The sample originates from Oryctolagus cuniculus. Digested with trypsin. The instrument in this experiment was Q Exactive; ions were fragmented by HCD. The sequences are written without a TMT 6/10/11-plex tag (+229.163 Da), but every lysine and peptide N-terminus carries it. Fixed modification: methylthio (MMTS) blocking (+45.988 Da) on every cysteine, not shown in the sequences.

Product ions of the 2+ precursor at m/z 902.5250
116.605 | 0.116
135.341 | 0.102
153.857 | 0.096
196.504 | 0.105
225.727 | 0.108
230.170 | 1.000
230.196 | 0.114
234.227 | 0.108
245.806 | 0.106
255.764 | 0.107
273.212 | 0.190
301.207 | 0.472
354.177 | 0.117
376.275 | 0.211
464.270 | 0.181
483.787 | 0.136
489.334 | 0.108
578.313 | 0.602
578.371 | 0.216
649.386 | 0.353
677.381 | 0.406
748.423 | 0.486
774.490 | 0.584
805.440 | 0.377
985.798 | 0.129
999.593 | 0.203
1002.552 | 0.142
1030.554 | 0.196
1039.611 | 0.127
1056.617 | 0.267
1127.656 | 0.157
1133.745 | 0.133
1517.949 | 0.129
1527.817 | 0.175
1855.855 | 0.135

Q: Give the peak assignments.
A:
230.17 intact tag
273.21 a1+
301.21 b1+
376.28 y1+
464.27 b2+
578.31 b3+
578.37 y3+
649.39 a4+
677.38 b4+
748.42 b5+
774.49 y5+
805.44 b6+
1002.55 a9+
1030.55 b9+
1056.62 y9+
1127.66 y10+

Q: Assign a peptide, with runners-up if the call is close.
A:
  AYNVAGPGAPVTTK: 0.99